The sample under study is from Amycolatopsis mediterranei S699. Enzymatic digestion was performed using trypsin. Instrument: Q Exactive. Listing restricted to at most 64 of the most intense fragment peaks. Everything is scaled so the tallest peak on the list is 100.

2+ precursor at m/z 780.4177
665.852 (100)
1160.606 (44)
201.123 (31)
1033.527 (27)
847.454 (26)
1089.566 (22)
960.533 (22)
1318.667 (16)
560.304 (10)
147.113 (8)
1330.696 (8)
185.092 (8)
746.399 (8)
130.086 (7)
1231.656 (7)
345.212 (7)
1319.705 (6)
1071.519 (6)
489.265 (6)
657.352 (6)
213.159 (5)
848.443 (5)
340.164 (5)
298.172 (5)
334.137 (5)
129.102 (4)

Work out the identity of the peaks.
147.11 y1 +K, 345.21 y3 +PT, 489.27 y5 +GS, 560.30 y6 +A, 746.40 y8 +SV, 847.45 y9 +T, 960.53 y10 +L, 1089.57 y11 +E, 1160.61 y12 +A, 1231.66 y13 +A, 1318.67 y14 +S, 129.10 y1-H2O, 130.09 y1-NH3, 185.09 SP internal, 201.12 IS internal

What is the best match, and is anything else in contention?
AGISAAELTSVAGSPTK (prob. 0.99)

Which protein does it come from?
Type VII secretion system protein EccE domain-containing protein (RAM_03635, A0A9R0U643), residues 280 to 296.

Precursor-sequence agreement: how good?
The calculated m/z is 780.4174, so the error is +0.4 ppm.

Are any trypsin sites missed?
None.